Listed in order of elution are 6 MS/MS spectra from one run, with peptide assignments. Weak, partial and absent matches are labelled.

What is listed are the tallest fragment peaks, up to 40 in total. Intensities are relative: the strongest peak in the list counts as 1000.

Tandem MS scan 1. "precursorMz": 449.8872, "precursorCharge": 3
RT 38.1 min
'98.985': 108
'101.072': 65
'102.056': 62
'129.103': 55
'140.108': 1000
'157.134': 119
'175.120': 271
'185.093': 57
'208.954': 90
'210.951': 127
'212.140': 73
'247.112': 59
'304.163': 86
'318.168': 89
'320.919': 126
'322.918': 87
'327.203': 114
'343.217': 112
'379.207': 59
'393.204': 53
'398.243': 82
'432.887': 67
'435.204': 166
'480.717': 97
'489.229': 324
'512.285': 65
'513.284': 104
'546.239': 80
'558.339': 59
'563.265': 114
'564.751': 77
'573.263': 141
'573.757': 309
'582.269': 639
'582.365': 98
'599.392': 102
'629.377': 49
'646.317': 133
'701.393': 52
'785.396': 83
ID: K(+56.03)WREEQMER (likely, 75%); (+56.03)-KWREEQMER (unlikely, 15%)
The site of the modification is ambiguous.
Species: Homo sapiens
Precursor neutral mass: 1346.640 Da
Assigned peaks under the best match: 175.120: y1; 304.163: y2; 435.204: y3; 563.265: y4; 489.229: y7^2+; 582.269: y8^2+; 785.396: b5; 393.204: b5^2+; 546.239: y4-NH3; 480.717: y7-NH3^2+; 573.263: y8-H2O^2+; 573.757: y8-NH3^2+; 157.134: a1; 343.217: a2; 101.072: Q immonium; 102.056: E immonium

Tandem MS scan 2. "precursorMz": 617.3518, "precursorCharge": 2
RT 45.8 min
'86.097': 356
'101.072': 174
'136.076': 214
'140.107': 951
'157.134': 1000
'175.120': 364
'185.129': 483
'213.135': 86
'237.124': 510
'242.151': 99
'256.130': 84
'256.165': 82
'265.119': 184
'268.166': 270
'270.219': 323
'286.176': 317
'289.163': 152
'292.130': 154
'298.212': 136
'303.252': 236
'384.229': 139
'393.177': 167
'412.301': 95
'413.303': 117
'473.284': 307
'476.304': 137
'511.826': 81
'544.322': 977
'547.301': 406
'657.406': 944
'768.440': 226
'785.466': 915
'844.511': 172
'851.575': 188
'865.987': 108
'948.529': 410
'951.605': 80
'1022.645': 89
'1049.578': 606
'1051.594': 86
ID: AITYQIAK(+56.03)NR (probable, 90%)
Elemental formula: C55H92N16O16
Error: +1.1 ppm
Share of listed intensity explained: 72%
Species: Homo sapiens
Precursor neutral mass: 1232.689 Da
Assigned peaks: 175.120: y1; 289.163: y2; 473.284: y3; 544.322: y4; 657.406: y5; 785.466: y6; 948.529: y7; 1049.578: y8; 185.129: b2; 286.176: b3; 768.440: y6-NH3; 268.166: b3-H2O; 157.134: a2; 237.124: internal-TY-CO; 242.151: internal-QI; 256.165: internal-AK(+56.03); 265.119: internal-TY; 292.130: internal-YQ; 393.177: internal-TYQ; 86.097: L/I immonium; 101.072: Q immonium; 136.076: Y immonium

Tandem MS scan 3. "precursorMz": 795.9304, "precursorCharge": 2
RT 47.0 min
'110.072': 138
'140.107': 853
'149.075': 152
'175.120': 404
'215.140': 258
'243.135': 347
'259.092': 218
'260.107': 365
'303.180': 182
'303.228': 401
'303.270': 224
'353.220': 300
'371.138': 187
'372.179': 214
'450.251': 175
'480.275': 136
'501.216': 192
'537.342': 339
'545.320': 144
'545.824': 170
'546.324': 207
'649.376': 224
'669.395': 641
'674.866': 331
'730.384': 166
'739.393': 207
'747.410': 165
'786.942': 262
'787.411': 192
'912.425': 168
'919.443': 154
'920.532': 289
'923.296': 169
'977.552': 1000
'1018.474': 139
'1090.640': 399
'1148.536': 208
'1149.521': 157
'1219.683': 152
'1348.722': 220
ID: IEEELGSK(+56.03)AKFAGR (probable, 85%)
Elemental formula: C70H115N19O23
Error: +3.1 ppm
Share of listed intensity explained: 52%
Species: Homo sapiens
Precursor neutral mass: 1589.846 Da
Assigned peaks: 175.120: y1; 303.180: y3; 450.251: y4; 649.376: y6; 920.532: y8; 977.552: y9; 1090.640: y10; 545.824: y10^2+; 1219.683: y11; 1348.722: y12; 674.866: y12^2+; 739.393: y13^2+; 243.135: b2; 372.179: b3; 501.216: b4; 480.275: y9-H2O^2+; 730.384: y13-H2O^2+; 215.140: a2; 787.411: parent-NH3^2+; 259.092: internal-EE; 546.324: y10^2+ iso1

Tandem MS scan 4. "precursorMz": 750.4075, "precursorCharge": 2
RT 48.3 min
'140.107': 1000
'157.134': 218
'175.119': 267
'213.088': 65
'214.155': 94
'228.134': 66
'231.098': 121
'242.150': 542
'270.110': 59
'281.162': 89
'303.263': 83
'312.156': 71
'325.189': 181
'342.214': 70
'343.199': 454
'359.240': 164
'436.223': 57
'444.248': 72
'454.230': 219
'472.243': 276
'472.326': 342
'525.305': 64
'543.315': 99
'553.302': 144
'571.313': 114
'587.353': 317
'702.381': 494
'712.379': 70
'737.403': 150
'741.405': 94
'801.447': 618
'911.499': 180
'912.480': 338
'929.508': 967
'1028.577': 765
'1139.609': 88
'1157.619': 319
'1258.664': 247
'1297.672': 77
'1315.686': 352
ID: K(+56.03)GTEVQVDDIK(+56.03)R (probable, 90%)
Elemental formula: C64H110N18O23
Error: +0.9 ppm
Share of listed intensity explained: 84%
Species: Homo sapiens
Precursor neutral mass: 1498.800 Da
Assigned peaks: 175.119: y1; 359.240: y2; 472.326: y3; 587.353: y4; 702.381: y5; 801.447: y6; 929.508: y7; 1028.577: y8; 1157.619: y9; 1258.664: y10; 1315.686: y11; 242.150: b2; 343.199: b3; 472.243: b4; 571.313: b5; 342.214: y2-NH3; 911.499: y7-H2O; 912.480: y7-NH3; 1139.609: y9-H2O; 1297.672: y11-H2O; 325.189: b3-H2O; 454.230: b4-H2O; 553.302: b5-H2O; 157.134: a1; 214.155: a2; 444.248: a4; 543.315: a5; 741.405: parent-H2O^2+; 213.088: internal-TE-H2O; 228.134: internal-VQ; 231.098: internal-TE

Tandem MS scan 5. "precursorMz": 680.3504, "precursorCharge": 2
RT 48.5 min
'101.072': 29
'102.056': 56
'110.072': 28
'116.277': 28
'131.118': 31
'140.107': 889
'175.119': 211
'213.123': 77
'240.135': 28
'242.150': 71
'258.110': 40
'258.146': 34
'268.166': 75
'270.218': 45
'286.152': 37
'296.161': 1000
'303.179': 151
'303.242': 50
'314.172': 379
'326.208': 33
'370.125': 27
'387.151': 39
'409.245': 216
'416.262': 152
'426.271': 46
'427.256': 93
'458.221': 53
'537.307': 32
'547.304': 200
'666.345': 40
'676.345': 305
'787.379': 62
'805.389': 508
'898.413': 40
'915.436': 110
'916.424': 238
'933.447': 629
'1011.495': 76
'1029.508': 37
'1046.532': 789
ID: EK(+56.03)LQEEMLQR (probable, 90%)
Elemental formula: C57H98N16O20S
Error: -0.1 ppm
Share of listed intensity explained: 79%
Species: Homo sapiens
Precursor neutral mass: 1358.686 Da
Assigned peaks: 175.119: y1; 303.179: y2; 416.262: y3; 547.304: y4; 676.345: y5; 805.389: y6; 933.447: y7; 1046.532: y8; 314.172: b2; 427.256: b3; 286.152: y2-NH3; 787.379: y6-H2O; 915.436: y7-H2O; 916.424: y7-NH3; 458.221: y7-H2O^2+; 1029.508: y8-NH3; 296.161: b2-H2O; 409.245: b3-H2O; 537.307: b4-H2O; 666.345: b5-H2O; 102.056: a1; 242.150: internal-LQ; 258.110: internal-QE; 387.151: internal-QEE; 426.271: internal-K(+56.03)LQ; 101.072: Q immonium

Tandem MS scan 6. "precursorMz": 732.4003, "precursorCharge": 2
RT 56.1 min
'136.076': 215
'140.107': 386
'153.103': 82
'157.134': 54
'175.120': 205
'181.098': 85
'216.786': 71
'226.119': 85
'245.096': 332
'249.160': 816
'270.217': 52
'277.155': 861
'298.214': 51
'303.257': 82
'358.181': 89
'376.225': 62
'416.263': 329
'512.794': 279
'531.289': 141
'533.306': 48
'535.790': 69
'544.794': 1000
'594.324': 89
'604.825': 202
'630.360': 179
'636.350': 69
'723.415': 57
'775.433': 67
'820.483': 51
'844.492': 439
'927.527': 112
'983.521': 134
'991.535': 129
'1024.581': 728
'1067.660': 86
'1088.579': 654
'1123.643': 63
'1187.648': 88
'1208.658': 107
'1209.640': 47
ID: YIVPM(+15.99)LTVDGK(+56.03)R (probable, 90%)
Elemental formula: C66H110N16O19S
Error: +0.5 ppm
Share of listed intensity explained: 79%
Species: Homo sapiens
Precursor neutral mass: 1462.786 Da
Assigned peaks: 175.120: y1; 416.263: y3; 531.289: y4; 630.360: y5; 844.492: y7; 991.535: y8; 1088.579: y9; 544.794: y9^2+; 1187.648: y10; 594.324: y10^2+; 277.155: b2; 376.225: b3; 927.527: y8-CH4SO; 1024.581: y9-CH4SO; 512.794: y9-CH4SO^2+; 535.790: y9-H2O^2+; 1123.643: y10-CH4SO; 249.160: a2; 245.096: internal-PM(+15.99); 358.181: internal-PM(+15.99)L; 136.076: Y immonium

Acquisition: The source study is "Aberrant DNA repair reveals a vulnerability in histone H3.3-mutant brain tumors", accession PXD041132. The biological material was derived from Homo sapiens. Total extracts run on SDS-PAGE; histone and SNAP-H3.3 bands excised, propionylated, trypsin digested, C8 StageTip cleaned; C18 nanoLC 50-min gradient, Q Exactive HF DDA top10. Conditions of this sample: strain: U2OS; material: cells (histone gel bands from total extract). Digestion protease: trypsin. Spectra from Q Exactive HF, fragmentation method HCD.